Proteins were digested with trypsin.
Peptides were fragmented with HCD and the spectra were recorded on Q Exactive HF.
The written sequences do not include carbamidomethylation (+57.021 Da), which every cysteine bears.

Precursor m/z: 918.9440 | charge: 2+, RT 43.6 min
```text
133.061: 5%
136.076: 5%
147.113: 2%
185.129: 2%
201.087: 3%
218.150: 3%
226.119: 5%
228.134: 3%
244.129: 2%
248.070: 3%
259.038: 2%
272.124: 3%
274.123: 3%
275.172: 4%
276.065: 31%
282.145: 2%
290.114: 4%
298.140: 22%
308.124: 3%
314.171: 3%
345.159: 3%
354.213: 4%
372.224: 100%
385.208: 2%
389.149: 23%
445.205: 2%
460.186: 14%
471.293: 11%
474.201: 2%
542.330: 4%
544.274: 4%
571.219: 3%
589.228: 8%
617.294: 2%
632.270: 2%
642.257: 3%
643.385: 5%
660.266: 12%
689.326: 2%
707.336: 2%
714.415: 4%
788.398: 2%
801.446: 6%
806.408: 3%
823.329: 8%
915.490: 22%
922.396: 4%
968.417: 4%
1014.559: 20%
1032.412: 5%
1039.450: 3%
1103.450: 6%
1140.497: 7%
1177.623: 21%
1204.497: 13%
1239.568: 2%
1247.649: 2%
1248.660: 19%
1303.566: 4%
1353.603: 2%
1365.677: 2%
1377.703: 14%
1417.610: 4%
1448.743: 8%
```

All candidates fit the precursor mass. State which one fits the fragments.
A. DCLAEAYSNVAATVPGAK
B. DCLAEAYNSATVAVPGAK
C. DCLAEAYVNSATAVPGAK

Choice C, DCLAEAYVNSATAVPGAK. b and y ions matched to peaks: 18 for A, 17 for B and 21 for C.

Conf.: 99%
Marked peaks: 147.113 (y_1), 218.150 (y_2), 275.172 (y_3), 372.224 (y_4), 471.293 (y_5), 542.330 (y_6), 714.415 (y_8), 801.446 (y_9), 915.490 (y_10), 1014.559 (y_11), 1177.623 (y_12), 1248.660 (y_13), 1377.703 (y_14), 1448.743 (y_15), 276.065 (b_2), 389.149 (b_3), 460.186 (b_4), 589.228 (b_5), 660.266 (b_6), 823.329 (b_7), 922.396 (b_8), 354.213 (y_4-H2O), 571.219 (b_5-H2O), 642.257 (b_6-H2O), 248.070 (a_2), 632.270 (a_6), 185.129 (int. LA), 201.087 (int. AE), 226.119 (int. PGA), 244.129 (int. ATA), 272.124 (int. AEA), 274.123 (int. CL), 314.171 (int. LAE), 345.159 (int. CLA), 385.208 (int. LAEA), 474.201 (int. CLAE), 136.076 (immonium Y)
Further peaks fit a co-eluting peptide: GSYLNVTAGTMEEM[Oxidation]YR, 2+, precursor 919.41. Ions: 308.124 (b_3), 806.408 (b_8), 1032.412 (y_8), 1103.450 (y_9), 1204.497 (y_10), 1303.566 (y_11), 1353.603 (b_13), 1417.610 (y_12)